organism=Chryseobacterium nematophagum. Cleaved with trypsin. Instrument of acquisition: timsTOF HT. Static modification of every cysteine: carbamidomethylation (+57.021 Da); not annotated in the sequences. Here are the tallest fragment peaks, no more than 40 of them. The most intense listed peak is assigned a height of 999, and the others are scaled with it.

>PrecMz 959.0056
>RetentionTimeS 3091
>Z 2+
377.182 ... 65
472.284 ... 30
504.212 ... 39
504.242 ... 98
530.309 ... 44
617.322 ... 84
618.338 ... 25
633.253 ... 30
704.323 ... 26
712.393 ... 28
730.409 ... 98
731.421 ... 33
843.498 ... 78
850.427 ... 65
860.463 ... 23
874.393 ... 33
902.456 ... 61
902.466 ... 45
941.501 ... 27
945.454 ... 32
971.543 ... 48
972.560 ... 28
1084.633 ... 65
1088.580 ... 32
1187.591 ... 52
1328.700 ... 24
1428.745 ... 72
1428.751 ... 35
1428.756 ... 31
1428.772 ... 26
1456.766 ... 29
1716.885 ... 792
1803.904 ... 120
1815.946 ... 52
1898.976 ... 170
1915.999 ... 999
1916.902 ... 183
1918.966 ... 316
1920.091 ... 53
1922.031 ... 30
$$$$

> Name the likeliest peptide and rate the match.
1) ISPYQDELQILIDNQK - almost certain

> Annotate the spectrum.
| m/z | ion |
|---|---|
| 504.24 | y4+ |
| 617.32 | y5+ |
| 633.25 | internal PYQDE |
| 704.32 | b6+ |
| 712.39 | y6-H2O+ |
| 730.41 | y6+ |
| 843.50 | y7+ |
| 850.43 | y14-NH3++ |
| 902.46 | y15++ |
| 971.54 | y8+ |
| 1084.63 | y9+ |
| 1187.59 | b10+ |
| 1328.70 | y11+ |
| 1456.77 | y12+ |
| 1716.89 | y14+ |
| 1803.90 | y15+ |

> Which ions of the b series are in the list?
b6 and b10.